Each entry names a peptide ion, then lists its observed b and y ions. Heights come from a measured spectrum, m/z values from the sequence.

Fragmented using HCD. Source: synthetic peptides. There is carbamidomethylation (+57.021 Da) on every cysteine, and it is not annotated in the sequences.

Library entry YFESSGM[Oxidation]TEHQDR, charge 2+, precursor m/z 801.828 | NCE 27
175.12   36 "y1"; 290.15   24 "y2"; 311.14   87 "b2"; 418.20   46 "y3"; 440.18   22 "b3";
555.26   58 "y4"; 582.24   76 "y10++"; 646.76   100 "y11++"; 684.31   22 "y5"; 720.30   78 "y12++";
785.35   35 "y6"; 932.39   12 "y7"; 989.41   34 "y8"; 1076.44   48 "y9"; 1163.47   69 "y10";
1185.45   13 "b10"; 1292.52   70 "y11"; 1428.54   13 "b12"

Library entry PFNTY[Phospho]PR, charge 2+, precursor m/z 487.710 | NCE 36
175.12   14 "y1"; 245.13   21 "b2"; 272.17   30 "y2"; 359.17   7 "b3"; 460.22   5 "b4";
515.20   15 "y3"; 616.25   44 "y4"; 730.29   100 "y5"; 877.36   95 "y6"

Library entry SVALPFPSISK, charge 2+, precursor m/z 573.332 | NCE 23
187.11   14 "b2"; 258.14   49 "b3"; 371.23   19 "b4"; 388.22   12 "y7++"; 444.76   5 "y8++";
531.31   4 "y5"; 678.38   2 "y6"; 775.43   100 "y7"; 888.52   8 "y8"; 959.56   26 "y9"

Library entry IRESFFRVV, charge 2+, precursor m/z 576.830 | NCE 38
118.09   11 "y1"; 217.15   12 "y2"; 270.19   18 "b2"; 317.17   2 "b5++"; 373.26   9 "y3";
399.24   7 "b3"; 468.76   71 "b7++"; 486.27   14 "b4"; 518.29   7 "b8++"; 520.29   16 "y8++";
633.34   71 "b5"; 667.39   9 "y5"; 754.42   53 "y6"; 780.40   34 "b6"; 883.47   100 "y7"

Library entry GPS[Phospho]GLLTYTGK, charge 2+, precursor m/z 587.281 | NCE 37
147.11   49 "y1"; 155.08   33 "b2"; 204.13   66 "y2"; 305.18   92 "y3"; 322.08   13 "b3";
468.25   66 "y4"; 569.29   90 "y5"; 682.38   100 "y6"; 795.46   14 "y7"; 852.48   34 "y8"

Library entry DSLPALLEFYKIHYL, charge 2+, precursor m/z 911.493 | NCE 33
132.10   15 "y1"; 203.07   55 "b2"; 295.17   42 "y2"; 316.15   24 "b3"; 413.20   19 "b4";
432.22   100 "y3"; 484.24   41 "b5"; 545.31   27 "y4"; 597.32   26 "b6"; 613.33   12 "y9++";
639.34   8 "b11++"; 669.88   16 "y10++"; 673.40   43 "y5"; 705.40   24 "y11++"; 710.41   7 "b7";
753.92   99 "y12++"; 764.41   8 "b13++"; 810.46   7 "y13++"; 836.47   27 "y6"; 983.53   36 "y7";
1112.58   43 "y8"; 1225.66   32 "y9"; 1338.75   12 "y10"; 1390.76   9 "b12"; 1409.78   5 "y11";
1506.84   16 "y12"

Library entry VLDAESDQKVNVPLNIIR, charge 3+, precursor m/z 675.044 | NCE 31
175.12   1 "y1"; 213.16   34 "b2"; 328.19   21 "b3"; 399.22   4 "b4"; 528.27   3 "b5";
583.37   3 "y10++"; 615.30   2 "b6"; 647.40   10 "y11++"; 704.92   7 "y12++"; 725.47   6 "y6";
730.33   2 "b7"; 748.43   26 "y13++"; 812.95   17 "y14++"; 848.47   28 "y15++"; 858.38   8 "b8";
905.99   100 "y16++"; 938.58   1 "y8"; 962.53   18 "y17++"; 1165.74   8 "y10"; 1293.80   3 "y11";
1408.83   2 "y12"; 1495.86   2 "y13"

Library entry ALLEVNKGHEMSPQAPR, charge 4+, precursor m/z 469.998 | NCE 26
136.59   6 "y2++"; 175.12   22 "y1"; 185.13   44 "b2"; 272.17   58 "y2"; 284.66   44 "y5++";
298.21   9 "b3"; 328.18   5 "y6++"; 343.21   100 "y3"; 427.26   7 "b4"; 437.22   2 "b12+++";
471.27   27 "y4"; 484.25   9 "y13+++"; 526.32   2 "b5"; 526.75   2 "y9++"; 527.26   10 "y14+++";
546.30   14 "b10++"; 555.26   10 "y10++"; 564.95   88 "y15+++"; 568.32   47 "y5"; 602.65   10 "y16+++";
611.82   18 "b11++"; 619.31   7 "y11++"; 655.33   61 "b12++"; 676.33   25 "y12++"; 703.86   11 "b13++";
725.86   39 "y13++"; 767.89   10 "b14++"; 786.39   10 "y7"; 790.39   24 "y14++"; 915.44   2 "y8";
1109.52   2 "y10"

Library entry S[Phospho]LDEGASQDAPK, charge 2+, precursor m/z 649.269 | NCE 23
147.11   4 "y1"; 244.17   65 "y2"; 281.09   23 "b2"; 315.20   14 "y3"; 396.12   18 "b3";
430.23   12 "y4"; 451.71   3 "y9++"; 509.23   17 "y10++"; 525.16   10 "b4"; 558.29   16 "y5";
582.18   3 "b5"; 645.32   69 "y6"; 653.22   4 "b6"; 716.36   31 "y7"; 773.38   100 "y8";
902.42   71 "y9"; 1017.45   56 "y10"; 1054.37   7 "b10"

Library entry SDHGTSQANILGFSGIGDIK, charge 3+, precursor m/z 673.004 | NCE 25
147.11   2 "y1"; 260.20   5 "y2"; 357.15   1 "b7++"; 375.22   2 "y3"; 392.66   3 "b8++";
418.73   3 "y8++"; 432.25   6 "y4"; 449.69   32 "b9++"; 503.78   8 "y10++"; 506.23   48 "b10++";
545.33   3 "y5"; 562.77   8 "b11++"; 591.28   5 "b12++"; 602.35   15 "y6"; 664.82   2 "b13++";
689.38   20 "y7"; 708.33   2 "b14++"; 713.28   5 "b7"; 784.32   9 "b8"; 836.45   17 "y8";
893.47   100 "y9"; 898.36   42 "b9"; 1006.56   42 "y10"; 1011.45   33 "b10"; 1119.64   2 "y11";
1124.53   2 "b11"; 1181.55   4 "b12"; 1233.68   1 "y12"

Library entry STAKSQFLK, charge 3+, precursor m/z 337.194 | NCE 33
147.11   85 "y1"; 189.09   18 "b2"; 204.14   1 "y3++"; 260.20   44 "y2"; 268.17   1 "y4++";
375.73   15 "y6++"; 407.27   38 "y3"; 411.25   7 "y7++"; 461.77   2 "y8++"; 535.32   9 "y4";
622.36   100 "y5"; 750.45   20 "y6"; 821.49   3 "y7"

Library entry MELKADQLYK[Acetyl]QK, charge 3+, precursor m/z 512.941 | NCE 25
147.11   3 "y1"; 261.09   26 "b2"; 275.17   6 "y2"; 304.67   12 "y4++"; 344.67   2 "b6++";
361.22   5 "y5++"; 374.17   2 "b3"; 408.70   13 "b7++"; 445.28   26 "y3"; 465.24   8 "b8++";
582.32   17 "y9++"; 608.34   62 "y4"; 638.87   100 "y10++"; 688.33   2 "b6"; 703.39   96 "y11++";
721.42   19 "y5"; 816.39   26 "b7"; 849.48   4 "y6"; 929.48   10 "b8"; 964.51   2 "y7";
1035.55   8 "y8"

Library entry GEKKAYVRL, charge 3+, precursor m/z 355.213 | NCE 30
132.10   3 "y1"; 187.07   15 "b2"; 257.65   12 "b5++"; 275.67   7 "y4++"; 288.20   30 "y2";
315.17   2 "b3"; 339.18   2 "b6++"; 375.24   14 "y6++"; 387.27   100 "y3"; 439.28   32 "y7++";
443.26   6 "b4"; 466.77   1 "b8++"; 503.81   2 "y8++"; 514.30   6 "b5"; 550.33   67 "y4";
621.37   64 "y5"; 677.36   1 "b6"; 749.47   27 "y6"

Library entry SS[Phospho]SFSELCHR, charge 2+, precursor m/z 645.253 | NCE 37
175.12   31 "y1"; 255.04   7 "b2"; 312.18   17 "y2"; 342.07   4 "b3"; 357.67   1 "y5++";
401.19   7 "y6++"; 472.21   36 "y3"; 474.72   5 "y7++"; 518.24   2 "y8++"; 585.29   46 "y4";
714.34   35 "y5"; 801.37   100 "y6"; 948.44   44 "y7"; 1035.47   7 "y8"